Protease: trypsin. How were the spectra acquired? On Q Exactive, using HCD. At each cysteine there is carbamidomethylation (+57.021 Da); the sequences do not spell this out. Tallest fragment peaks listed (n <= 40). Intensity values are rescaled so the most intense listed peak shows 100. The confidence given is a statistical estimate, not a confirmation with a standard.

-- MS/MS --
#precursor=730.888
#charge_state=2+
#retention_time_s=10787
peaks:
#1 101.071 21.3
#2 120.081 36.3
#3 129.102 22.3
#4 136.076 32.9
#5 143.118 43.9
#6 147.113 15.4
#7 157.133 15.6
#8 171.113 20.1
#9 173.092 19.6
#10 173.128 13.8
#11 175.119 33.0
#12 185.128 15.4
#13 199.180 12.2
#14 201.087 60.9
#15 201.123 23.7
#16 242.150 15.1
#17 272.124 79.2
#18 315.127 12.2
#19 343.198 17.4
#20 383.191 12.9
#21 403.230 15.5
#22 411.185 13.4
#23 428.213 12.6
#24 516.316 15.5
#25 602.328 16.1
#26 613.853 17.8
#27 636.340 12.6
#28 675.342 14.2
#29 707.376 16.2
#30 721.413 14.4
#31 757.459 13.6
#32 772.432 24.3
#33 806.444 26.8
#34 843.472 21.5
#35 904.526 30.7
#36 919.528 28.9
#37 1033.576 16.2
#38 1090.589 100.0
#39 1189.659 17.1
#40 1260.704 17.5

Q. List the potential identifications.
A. AEAVGEFQLLVER - very high

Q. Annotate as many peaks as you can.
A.
y1: 175.119
y3: 403.230
y4: 516.316
y6: 757.459
y7: 904.526
y8: 1033.576
y9: 1090.589
y10: 1189.659
y11: 1260.704
b2: 201.087
b3: 272.124
b5: 428.213
a2: 173.092
internal AV-CO: 143.118
internal AV: 171.113
internal QL: 242.150
immonium Q: 101.071
immonium F: 120.081

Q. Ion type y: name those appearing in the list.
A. y1, y3, y4, y6, y7, y8, y9, y10 and y11.

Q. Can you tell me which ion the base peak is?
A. The identity of the m/z 1090.589 peak is y9: the last 9 residues (GEFQLLVER), charge 1+.

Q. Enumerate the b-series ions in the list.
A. b2, b3 and b5.

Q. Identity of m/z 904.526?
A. The ion y7 accounts for m/z 904.526: the last 7 residues (FQLLVER), charge 1+.